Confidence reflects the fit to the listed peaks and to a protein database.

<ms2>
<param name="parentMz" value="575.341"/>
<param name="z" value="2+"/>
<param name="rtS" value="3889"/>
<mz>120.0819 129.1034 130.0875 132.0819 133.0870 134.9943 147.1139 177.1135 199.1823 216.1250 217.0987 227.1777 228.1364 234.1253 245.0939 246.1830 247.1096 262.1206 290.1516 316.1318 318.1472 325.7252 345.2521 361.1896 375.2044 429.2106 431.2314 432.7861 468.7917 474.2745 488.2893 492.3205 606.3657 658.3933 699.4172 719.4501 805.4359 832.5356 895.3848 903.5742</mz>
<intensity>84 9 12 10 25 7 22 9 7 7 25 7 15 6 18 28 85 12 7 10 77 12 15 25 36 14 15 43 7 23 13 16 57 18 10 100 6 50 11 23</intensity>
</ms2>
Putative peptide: [Acetyl]-GFALLNFVVK
Est. probability: 99%
Runners-up: none
Elemental formula: C57H88N12O13
Share of listed intensity explained: 77%
Protein match: Procollagen-lysine,2-oxoglutarate 5-dioxygenase 2 (PLOD2, O00469)
Protein positions: 645-654
Taxon: Homo sapiens
Stretches of unproven order: G1-F2
Explained peaks: {"120.0819": "immonium F", "129.1034": "y1-H2O", "130.0875": "y1-NH3", "147.1139": "y1", "199.1823": "internal-LL-CO", "227.1777": "internal-LL", "228.1364": "internal-LN", "234.1253": "internal-NF-CO", "246.1830": "y2", "247.1096": "b2", "262.1206": "internal-NF", "290.1516": "a3", "318.1472": "b3", "345.2521": "y3", "361.1896": "internal-NFV", "375.2044": "internal-LNF", "431.2314": "b4", "474.2745": "internal-LNFV", "488.2893": "internal-LLNF", "492.3205": "y4", "606.3657": "y5", "719.4501": "y6", "805.4359": "b7", "832.5356": "y7", "903.5742": "y8"}

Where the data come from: The biological material was derived from Homo sapiens. Proteolytic enzyme: trypsin. Fragmented using HCD.